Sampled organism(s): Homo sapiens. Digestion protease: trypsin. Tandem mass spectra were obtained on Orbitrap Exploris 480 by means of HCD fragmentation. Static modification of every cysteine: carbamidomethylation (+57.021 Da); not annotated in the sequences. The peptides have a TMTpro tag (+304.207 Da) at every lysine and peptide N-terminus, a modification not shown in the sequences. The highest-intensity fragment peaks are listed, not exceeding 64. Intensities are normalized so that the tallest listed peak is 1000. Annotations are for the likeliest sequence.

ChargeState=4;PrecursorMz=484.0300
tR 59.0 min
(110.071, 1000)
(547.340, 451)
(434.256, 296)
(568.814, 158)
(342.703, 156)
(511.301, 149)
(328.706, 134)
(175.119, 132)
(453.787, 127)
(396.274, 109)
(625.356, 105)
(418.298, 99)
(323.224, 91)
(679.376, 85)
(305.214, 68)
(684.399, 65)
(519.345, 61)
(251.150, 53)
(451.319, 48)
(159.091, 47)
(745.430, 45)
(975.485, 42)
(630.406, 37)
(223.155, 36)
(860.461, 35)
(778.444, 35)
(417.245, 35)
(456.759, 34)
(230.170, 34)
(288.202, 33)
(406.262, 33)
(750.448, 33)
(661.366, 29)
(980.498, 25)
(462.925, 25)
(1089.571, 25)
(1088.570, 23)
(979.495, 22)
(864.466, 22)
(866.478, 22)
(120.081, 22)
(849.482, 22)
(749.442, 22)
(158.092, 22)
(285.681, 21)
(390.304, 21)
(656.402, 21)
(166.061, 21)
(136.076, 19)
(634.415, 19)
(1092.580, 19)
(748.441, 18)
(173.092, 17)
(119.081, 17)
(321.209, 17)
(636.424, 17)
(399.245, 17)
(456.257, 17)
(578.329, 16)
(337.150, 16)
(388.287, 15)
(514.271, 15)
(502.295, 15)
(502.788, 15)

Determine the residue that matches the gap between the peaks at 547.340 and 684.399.
Gap: 137.059 | Match: histidine (H) | Residue mass: 137.059

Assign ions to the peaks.
175.12 y1, 396.27 y4^2, 453.79 y5^2, 511.30 y6^2, 568.81 y7^2, 625.36 y8^2, 417.25 y8^3, 462.93 y9^3, 434.26 b1, 547.34 b2, 684.40 b3, 342.70 b3^2, 399.25 b4^2, 456.76 b5^2, 514.27 b6^2, 158.09 y1-NH3, 502.79 y6-NH3^2, 406.26 a1, 519.35 a2, 656.40 a3, 223.16 internal-LH-CO, 251.15 internal-LH, 110.07 imm. H, 305.21 intact tag

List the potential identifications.
ELHLDN[+0.9840]N[+0.9840]KLAR 0.99

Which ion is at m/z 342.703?
Ion b3^2 is the peak at m/z 342.703: the first 3 residues (ELH), charge 2+.

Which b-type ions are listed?
b1, b2, b3, b4, b5 and b6.